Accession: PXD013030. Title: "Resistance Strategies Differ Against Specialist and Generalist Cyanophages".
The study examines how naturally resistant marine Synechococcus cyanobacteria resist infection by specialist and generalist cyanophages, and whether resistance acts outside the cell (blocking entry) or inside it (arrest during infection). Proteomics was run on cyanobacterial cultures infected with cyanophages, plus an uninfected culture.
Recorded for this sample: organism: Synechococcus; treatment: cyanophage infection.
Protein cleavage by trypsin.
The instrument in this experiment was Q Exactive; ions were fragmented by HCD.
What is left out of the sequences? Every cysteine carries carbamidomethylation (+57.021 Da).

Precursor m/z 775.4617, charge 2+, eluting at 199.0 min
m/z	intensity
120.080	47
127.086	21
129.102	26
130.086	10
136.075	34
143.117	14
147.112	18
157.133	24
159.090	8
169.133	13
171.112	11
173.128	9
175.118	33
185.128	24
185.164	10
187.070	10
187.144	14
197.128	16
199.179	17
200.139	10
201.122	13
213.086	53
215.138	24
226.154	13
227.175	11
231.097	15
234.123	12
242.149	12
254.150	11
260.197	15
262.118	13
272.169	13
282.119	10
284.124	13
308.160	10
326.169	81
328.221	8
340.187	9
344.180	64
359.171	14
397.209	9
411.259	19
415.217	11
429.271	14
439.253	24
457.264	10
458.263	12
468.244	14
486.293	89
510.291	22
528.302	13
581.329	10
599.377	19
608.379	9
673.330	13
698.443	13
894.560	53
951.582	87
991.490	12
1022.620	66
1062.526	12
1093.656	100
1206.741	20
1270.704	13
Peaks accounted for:
129.102  y1-18
130.086  y1-17
147.112  y1
157.133  internal-IA-28
169.133  internal-PV-28
185.128  internal-IA
187.144  internal-TL-28
197.128  internal-PV
199.179  internal-LI-28
213.086  b2-18
215.138  internal-TL
227.175  internal-LI
231.097  b2
254.150  internal-GPV
260.197  y2
326.169  b3-18
328.221  internal-TLI
340.187  internal-LPE
344.180  b3
429.271  a4
439.253  b4-18
457.264  b4
486.293  y4
510.291  b5-18
528.302  b5
581.329  b6-18
599.377  y5
698.443  y6
894.560  y8
951.582  y9
1022.620  y10
1093.656  y11
1206.741  y12
Top candidate: ETLIAAGPVVLPELK
P(correct): 99%
Close rivals: -
Modified residues: none; Formula: C72H124N16O21; Mass error: -2.5 ppm; Matched intensity: 69%; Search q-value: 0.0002; Neutral mass: 1548.909 Da; Stretches of unproven order: E1-T2, P8-V9, P12-E13